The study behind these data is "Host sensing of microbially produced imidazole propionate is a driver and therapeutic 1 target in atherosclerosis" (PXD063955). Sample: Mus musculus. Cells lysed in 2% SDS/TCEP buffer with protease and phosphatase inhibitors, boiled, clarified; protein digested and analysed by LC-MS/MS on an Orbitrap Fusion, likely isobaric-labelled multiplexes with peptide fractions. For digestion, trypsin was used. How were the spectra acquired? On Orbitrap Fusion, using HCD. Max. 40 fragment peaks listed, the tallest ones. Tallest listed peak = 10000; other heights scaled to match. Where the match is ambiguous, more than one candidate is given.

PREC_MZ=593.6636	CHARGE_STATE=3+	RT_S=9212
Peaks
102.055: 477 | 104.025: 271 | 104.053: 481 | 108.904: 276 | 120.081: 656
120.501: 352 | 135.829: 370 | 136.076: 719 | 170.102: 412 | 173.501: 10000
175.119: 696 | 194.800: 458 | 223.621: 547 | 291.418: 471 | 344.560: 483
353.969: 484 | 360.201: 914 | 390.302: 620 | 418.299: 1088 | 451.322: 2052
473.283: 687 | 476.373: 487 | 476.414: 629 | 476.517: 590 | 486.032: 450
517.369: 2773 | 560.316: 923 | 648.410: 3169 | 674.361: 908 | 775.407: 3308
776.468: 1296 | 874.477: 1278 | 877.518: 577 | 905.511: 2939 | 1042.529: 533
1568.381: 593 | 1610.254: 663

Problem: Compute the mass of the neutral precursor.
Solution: Take the m/z, subtract 1.00728, multiply what remains by 3, and you get 1777.969 Da.

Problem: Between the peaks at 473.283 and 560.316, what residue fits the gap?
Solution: Observed difference: 87.033. Matching residue: serine (S). Residue mass: 87.032.

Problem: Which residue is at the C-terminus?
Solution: It is arginine (R).

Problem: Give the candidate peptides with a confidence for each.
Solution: {"[TMTpro]-LVMAGEVTNSLGQR": 0.99}

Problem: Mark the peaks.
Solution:
* 175.119 = y1
* 360.201 = y3
* 473.283 = y4
* 560.316 = y5
* 674.361 = y6
* 775.407 = y7
* 874.477 = y8
* 418.299 = b1
* 517.369 = b2
* 648.410 = b3
* 776.468 = b5
* 905.511 = b6
* 1042.529 = y10-18
* 390.302 = a1
* 877.518 = a6
* 102.055 = E immonium
* 104.053 = M immonium